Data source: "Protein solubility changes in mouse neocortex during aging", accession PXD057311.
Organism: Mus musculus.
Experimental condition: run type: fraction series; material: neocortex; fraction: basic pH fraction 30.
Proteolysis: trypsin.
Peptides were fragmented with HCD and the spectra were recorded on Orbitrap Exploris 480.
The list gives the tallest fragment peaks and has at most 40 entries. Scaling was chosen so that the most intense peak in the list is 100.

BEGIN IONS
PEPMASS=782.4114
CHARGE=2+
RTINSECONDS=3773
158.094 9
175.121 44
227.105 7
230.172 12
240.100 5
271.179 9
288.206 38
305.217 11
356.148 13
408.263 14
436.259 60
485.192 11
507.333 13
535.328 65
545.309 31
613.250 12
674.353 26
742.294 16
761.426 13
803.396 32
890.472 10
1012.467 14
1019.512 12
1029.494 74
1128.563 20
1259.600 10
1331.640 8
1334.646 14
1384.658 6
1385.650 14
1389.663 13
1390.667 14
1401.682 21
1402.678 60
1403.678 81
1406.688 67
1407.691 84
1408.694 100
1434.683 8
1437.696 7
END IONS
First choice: [TMTpro]-MVPEEEQELR (prob. 99%)
Formula: C60[13C]7H111N15[15N]2O23S | Calculated mass: 1562.7935 Da | Bond coverage: 7 of 9 | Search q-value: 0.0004 | Source protein: Retinaldehyde-binding protein 1 (Rlbp1, Q9Z275) | Protein's organism: Mus musculus | Precursor neutral mass: 1562.808 Da | Residues whose order the peaks leave open: P3-E4, Q7-E8
Ion assignments:
y1-NH3	158.094
y1	175.121
PE internal	227.105
y2-NH3	271.179
y2	288.206
cleaved tag	305.217
PEE internal	356.148
a1	408.263
b1	436.259
PEEE internal	485.192
a2	507.333
b2	535.328
y4	545.309
PEEEQ internal	613.250
y5	674.353
PEEEQE internal	742.294
b4	761.426
y6	803.396
b5	890.472
y8-NH3	1012.467
b6	1019.512
y8	1029.494
y9	1128.563
b8-NH3	1259.600